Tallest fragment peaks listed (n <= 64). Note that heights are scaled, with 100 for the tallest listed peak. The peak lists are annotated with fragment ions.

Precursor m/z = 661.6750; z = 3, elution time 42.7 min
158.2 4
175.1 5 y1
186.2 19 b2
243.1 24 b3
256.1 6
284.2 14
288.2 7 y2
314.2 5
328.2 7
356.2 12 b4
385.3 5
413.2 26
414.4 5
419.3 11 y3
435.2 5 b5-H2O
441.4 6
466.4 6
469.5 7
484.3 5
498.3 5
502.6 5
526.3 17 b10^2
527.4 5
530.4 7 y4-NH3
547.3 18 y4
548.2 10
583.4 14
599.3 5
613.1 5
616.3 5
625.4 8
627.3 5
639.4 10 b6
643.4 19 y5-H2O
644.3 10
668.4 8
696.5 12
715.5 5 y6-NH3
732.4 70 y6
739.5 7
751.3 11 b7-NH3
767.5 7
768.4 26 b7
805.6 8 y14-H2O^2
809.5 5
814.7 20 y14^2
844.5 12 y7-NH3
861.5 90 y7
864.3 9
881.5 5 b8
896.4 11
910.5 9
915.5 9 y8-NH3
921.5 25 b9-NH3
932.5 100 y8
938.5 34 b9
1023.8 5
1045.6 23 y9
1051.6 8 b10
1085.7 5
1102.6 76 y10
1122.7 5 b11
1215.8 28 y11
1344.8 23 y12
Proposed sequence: NAGLPWELGLAEANQMLR
Assignment confidence: confident
Bonds covered: 14 of 17
Order not fixed by the main ion series: N1-A2, P5-W6, A13-N14

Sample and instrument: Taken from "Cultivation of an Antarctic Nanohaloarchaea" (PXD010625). For digestion, trypsin was used. Mass spectrometer: Orbitrap Fusion Lumos. Fragment m/z values are accurate only to about 0.5.